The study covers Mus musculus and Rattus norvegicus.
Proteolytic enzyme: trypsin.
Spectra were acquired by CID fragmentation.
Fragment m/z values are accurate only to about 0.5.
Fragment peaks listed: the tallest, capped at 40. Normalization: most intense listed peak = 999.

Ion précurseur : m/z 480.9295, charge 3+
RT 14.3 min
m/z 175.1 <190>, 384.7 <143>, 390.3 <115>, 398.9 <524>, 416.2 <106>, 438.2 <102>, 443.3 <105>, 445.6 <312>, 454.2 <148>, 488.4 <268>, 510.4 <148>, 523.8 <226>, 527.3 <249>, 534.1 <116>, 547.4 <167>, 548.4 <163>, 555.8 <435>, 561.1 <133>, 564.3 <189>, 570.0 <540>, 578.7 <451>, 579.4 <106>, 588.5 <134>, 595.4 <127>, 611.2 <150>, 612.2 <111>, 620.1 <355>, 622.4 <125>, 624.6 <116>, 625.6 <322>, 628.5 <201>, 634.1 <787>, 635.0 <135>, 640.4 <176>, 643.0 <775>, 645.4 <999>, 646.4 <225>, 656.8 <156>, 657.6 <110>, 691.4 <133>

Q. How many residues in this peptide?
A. It has 12 residues.

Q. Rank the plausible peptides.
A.
1. RQNQLRPSSAQR (prob. 0.99)

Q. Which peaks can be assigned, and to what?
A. y6 = 645.4 | b11++ = 634.1 | y11++ = 643.0 | b10++ = 570.0 | b6++ = 398.9 | y10++ = 578.7 | b4 = 527.3 | y6 iso1 = 646.4 | y1 = 175.1 | b5 = 640.4 | y5 = 548.4 | b5-H2O = 622.4 | y4-H2O = 443.3

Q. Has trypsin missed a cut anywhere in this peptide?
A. 1: after R1.